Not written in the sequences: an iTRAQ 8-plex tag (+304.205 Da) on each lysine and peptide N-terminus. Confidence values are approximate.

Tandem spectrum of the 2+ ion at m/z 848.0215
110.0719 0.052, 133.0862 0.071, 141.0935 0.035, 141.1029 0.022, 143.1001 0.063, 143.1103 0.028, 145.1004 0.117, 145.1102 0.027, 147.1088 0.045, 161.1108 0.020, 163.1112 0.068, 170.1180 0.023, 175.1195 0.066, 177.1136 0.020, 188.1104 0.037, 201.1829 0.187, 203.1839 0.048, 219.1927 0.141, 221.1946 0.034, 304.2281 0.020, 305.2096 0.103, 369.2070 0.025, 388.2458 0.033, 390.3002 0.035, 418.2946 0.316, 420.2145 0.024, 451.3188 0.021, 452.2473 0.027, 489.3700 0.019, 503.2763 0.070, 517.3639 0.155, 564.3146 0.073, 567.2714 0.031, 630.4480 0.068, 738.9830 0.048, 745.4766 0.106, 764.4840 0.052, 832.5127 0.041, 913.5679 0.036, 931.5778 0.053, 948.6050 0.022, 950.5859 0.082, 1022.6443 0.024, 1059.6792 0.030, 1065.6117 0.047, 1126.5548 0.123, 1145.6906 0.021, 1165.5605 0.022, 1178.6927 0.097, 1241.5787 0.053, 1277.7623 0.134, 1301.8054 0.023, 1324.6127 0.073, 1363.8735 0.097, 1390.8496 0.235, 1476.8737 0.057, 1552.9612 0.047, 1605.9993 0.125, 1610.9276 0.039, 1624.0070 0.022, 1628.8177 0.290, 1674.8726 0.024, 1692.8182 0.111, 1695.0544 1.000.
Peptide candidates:
#1 LVLDSVKLEA [0.99]
Explained intensity: 48%; Bond coverage: 9 of 9; From protein: Tubulin-specific chaperone A (TBCA, O75347); Position in protein: 99-108; Species: Homo sapiens
Peak labels: 390.30 a1, 418.29 b1, 489.37 a2, 517.36 b2, 630.45 b3, 738.98 b8^2, 745.48 b4, 764.48 y4, 832.51 b5, 913.57 b6-18, 931.58 b6, 950.59 y6, 1065.61 y7, 1178.69 y8, 1277.76 y9, 1363.87 b7, 1606.00 b9, 1695.05 precursor

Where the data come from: This one is from Homo sapiens. Sample details: material: wound scraping; clinical group: neuropathic diabetic foot ulcer. Proteolysis was carried out with trypsin. Spectra were acquired on Q Exactive. Where isotope peaks gave a fragment's charge, it was converted to its singly charged m/z.